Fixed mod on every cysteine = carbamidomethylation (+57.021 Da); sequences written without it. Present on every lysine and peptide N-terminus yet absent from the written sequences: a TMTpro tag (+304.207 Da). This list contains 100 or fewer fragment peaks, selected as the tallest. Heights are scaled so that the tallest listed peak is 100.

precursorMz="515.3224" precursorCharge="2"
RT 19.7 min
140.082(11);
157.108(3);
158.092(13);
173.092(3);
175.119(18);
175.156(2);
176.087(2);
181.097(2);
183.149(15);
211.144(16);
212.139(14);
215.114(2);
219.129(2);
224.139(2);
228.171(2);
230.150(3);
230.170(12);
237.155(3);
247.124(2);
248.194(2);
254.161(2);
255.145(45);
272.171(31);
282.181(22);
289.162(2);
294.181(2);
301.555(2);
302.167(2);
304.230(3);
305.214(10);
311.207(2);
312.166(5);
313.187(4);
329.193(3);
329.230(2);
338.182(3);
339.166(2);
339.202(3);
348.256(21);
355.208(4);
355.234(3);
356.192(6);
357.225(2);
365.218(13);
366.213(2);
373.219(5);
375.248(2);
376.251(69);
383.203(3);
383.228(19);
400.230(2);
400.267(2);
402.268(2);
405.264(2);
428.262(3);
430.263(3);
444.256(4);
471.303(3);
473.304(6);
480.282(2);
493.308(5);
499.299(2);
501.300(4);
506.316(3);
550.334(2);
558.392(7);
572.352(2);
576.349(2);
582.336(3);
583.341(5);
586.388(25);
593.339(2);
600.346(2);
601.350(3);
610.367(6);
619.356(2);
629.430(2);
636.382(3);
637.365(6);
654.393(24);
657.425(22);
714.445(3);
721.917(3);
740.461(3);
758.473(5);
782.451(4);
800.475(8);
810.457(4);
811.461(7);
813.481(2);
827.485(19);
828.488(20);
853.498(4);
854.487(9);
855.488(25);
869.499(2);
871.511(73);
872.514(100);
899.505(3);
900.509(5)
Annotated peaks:
175.119  y1 +R
272.171  y2 +P
373.219  y3 +T
444.256  y4 +A
654.393  y6 +PL
376.251  b1 +A
473.304  b2 +P
586.388  b3 +L
657.425  b4 +A
758.473  b5 +T
157.108  y1-18
158.092  y1-17
254.161  y2-18
255.145  y2-17
355.208  y3-18
356.192  y3-17
636.382  y6-18
637.365  y6-17
740.461  b5-18
348.256  a1
558.392  a3
629.430  a4
506.316  precursor-18^2
282.181  int PLA
383.228  int PLAT
480.282  int PLATP
305.214  cleaved tag
What it could be:
* APLATPR (fairly high)
PTMs: only the fixed ones | Molecular formula: C40[13C]7H81N11[15N]2O12 | Intensity explained: 43% | Backbone bonds with an ion: 6 of 6 | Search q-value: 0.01 | Taxon: Rattus norvegicus | Measured neutral mass: 1028.630 Da | Order not shown by the fragments: none

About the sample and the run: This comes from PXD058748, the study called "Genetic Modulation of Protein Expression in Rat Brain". The sample analysed here came from Rattus norvegicus. Sample conditions: material: whole brain. Digestion of the proteins employed trypsin. Acquired on Orbitrap Fusion with HCD.